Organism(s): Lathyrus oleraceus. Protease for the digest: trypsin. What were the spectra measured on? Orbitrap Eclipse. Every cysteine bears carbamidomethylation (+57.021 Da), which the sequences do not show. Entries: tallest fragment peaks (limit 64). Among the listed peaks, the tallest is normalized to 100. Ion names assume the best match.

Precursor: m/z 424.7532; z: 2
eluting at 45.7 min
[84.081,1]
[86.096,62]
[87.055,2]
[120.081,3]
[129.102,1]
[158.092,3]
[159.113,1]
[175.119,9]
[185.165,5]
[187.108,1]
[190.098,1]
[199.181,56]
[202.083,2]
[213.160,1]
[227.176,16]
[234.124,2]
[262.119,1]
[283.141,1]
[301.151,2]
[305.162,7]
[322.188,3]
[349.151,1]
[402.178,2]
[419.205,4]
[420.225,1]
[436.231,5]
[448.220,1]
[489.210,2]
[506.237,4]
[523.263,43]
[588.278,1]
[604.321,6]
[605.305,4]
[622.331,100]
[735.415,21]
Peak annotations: y1 +R 175.119; y2 +F 322.188; y3 +N 436.231; y4 +S 523.263; y5 +V 622.331; y6 +L 735.415; b2 +LL 227.176; y1-NH3 158.092; y2-NH3 305.162; y3-NH3 419.205; y4-NH3 506.237; y5-H2O 604.321; y5-NH3 605.305; a2 199.181; VS-CO internal 159.113; LV-CO internal 185.165; VS internal 187.108; SN internal 202.083; LV internal 213.160; NF-CO internal 234.124; NF internal 262.119; VSN-H2O internal 283.141; VSN internal 301.151; SNF internal 349.151; VSNF internal 448.220; L/I immonium 86.096; N immonium 87.055; F immonium 120.081
Proposed peptide: LLVSNFR
Assignment confidence: very strong
Modifications: none | Chemical formula: C39H65N11O10 | Mass error: +0.3 ppm | Explained intensity: 97% | Backbone bonds with an ion: 6 of 6 | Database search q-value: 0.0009 | Source protein: K(+) efflux antiporter 2 (KIW84_045189, A0A9D4XHX9) | Taxon: Pisum sativum